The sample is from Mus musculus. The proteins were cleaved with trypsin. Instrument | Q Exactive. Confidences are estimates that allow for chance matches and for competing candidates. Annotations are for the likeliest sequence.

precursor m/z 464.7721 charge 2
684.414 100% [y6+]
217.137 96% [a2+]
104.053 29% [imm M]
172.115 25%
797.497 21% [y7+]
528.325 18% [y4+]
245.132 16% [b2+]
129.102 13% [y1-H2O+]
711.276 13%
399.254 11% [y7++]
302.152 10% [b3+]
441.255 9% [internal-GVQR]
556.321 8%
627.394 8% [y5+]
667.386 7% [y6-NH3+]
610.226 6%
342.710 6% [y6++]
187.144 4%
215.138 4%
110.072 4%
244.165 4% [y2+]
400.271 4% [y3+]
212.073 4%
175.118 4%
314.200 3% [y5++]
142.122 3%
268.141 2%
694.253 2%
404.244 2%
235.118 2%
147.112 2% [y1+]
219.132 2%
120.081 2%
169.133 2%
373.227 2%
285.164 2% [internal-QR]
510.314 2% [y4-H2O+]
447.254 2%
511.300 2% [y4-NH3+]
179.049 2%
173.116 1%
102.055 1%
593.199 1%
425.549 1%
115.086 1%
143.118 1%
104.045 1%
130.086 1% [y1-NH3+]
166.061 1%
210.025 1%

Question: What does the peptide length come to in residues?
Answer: Length: 8 residues.

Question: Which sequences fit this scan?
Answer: MLGVQRPK (prob. 99%)

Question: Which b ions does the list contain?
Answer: b2 and b3.

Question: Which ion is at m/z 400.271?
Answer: m/z 400.271 is assigned as y3+, that is, the last 3 residues (RPK), charge 1+.

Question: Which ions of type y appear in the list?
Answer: y1, y2, y3, y4, y5, y6 and y7.